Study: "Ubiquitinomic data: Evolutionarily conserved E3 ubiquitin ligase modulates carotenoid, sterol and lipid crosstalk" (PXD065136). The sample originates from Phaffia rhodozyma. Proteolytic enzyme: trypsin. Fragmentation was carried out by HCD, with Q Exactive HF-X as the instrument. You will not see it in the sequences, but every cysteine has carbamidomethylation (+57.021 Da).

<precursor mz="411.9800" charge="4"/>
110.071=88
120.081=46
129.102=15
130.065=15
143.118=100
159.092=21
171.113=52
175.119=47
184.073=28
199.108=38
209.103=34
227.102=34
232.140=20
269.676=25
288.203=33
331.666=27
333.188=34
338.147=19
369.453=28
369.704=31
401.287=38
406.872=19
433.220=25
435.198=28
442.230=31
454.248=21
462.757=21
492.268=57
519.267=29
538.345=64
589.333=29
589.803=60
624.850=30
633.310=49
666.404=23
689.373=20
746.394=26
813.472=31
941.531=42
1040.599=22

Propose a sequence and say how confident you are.
VAPEAHVQFQHILR
ID confidence: almost certain

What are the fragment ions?
imm H: 110.071
imm F: 120.081
a2: 143.118
b2: 171.113
y1: 175.119
internal PE-CO: 199.108
internal AH: 209.103
internal PE: 227.102
y4++: 269.676
y2: 288.203
internal EAH: 338.147
y12++++: 369.453
y12++++ iso1: 369.704
y3: 401.287
internal PEAH: 435.198
y7-NH3++: 462.757
y12+++: 492.268
y4: 538.345
y9++: 589.333
y10++: 624.850
y5: 666.404
y11++: 689.373
y6: 813.472
y7: 941.531
y8: 1040.599